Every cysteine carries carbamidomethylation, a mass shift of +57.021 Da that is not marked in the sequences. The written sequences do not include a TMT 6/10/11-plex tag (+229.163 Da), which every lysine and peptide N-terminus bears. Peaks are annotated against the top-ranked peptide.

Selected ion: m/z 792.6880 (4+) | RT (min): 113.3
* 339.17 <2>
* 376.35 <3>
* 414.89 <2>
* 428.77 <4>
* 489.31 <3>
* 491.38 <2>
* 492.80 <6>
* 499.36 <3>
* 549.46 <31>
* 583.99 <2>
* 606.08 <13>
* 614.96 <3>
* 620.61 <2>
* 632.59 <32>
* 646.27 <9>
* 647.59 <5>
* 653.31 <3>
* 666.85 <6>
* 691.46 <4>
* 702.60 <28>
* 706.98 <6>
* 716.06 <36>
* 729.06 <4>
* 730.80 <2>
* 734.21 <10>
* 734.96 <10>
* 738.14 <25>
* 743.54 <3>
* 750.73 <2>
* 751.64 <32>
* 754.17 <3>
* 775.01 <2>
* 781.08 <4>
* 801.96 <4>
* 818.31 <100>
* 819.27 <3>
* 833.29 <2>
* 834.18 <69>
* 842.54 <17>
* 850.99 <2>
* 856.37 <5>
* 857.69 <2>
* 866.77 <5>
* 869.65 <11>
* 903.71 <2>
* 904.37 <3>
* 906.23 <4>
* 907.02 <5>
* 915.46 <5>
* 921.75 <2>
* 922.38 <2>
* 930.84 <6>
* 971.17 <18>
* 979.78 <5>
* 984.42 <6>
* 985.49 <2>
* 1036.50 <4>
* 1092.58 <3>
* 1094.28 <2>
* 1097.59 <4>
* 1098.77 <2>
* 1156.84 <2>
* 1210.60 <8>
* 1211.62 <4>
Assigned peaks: {"y1": 376.35, "y2": 489.31, "b3": 499.36, "b8(2+)": 549.46, "b9(2+)": 606.08, "y9(2+)": 632.59, "b4": 646.27, "y10-H3PO4(2+)": 666.85, "y11-H3PO4(2+)": 702.60, "y10(2+)": 716.06, "b11(2+)": 734.21, "y12-H3PO4(2+)": 738.14, "y11(2+)": 751.64, "y13-H3PO4(2+)": 801.96, "b13(2+)": 834.18, "y13(2+)": 850.99, "b6": 856.37, "b14(2+)": 869.65, "y14(2+)": 915.46, "b7": 984.42, "b7 13C": 985.49, "y17(2+)": 1092.58, "b8": 1097.59, "b8 13C": 1098.77, "b9": 1210.60, "b9 13C": 1211.62}
Top hit: AVVM(+15.99)PLQLIQEQAAS(+79.97)PNAEIHILK
Estimated probability: 99%
Modified residues: oxidation on M4 and phosphorylation on S15 | Molecular formula: C133[13C]8H238N33[15N]2O42PS | Theoretical neutral mass: 3166.7231 Da | Precursor mass error: -0.1 ppm | Matched intensity: 58% | Cleavages seen: 13 of 23 | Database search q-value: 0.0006 | Source protein: Kinesin-like protein KIF22 (KIF22, Q14807) | Location: 529-552 | Residues the ladder does not order: A1-V3, P5-L6, Q12-A13, P16-I22

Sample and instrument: The sample was taken from Homo sapiens. Sample details: strain: HEK293T; material: cells; extract: phosphopeptide enrichment (Fe-NTA); fraction: 1. The peptides result from digestion with trypsin. Spectra were acquired by CID fragmentation; the instrument was Orbitrap Fusion Lumos. Low-resolution MS/MS; allow 0.5 m/z on fragment masses.